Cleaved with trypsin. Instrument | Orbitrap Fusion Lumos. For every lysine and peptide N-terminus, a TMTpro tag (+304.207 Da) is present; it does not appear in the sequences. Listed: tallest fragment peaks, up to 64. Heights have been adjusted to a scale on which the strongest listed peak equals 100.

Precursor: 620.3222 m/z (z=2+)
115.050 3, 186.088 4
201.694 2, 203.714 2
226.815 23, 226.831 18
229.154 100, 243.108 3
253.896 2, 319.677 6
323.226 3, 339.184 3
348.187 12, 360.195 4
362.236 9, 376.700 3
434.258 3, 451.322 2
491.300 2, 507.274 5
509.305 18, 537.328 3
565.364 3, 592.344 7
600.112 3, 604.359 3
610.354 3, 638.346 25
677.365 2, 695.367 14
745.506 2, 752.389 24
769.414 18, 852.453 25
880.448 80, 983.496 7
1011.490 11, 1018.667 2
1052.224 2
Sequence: GFEGGQMPL (confident)
PTMs: only the fixed ones; Theoretical neutral mass: 1238.6290 Da; Share of listed intensity explained: 72%; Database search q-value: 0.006; Termini: one end was not made by the enzyme; Residues the ladder does not order: P8-L9
Fragment assignments:
ion	m/z
y2	229.15
b6	880.45
a6	852.45
b3	638.35
b5	752.39
b2	509.31
b4	695.37
b7	1011.49
b1	362.24
a7	983.50
y3	360.20
internal GQ	186.09
internal GGQ	243.11
a3	610.35
internal GG	115.05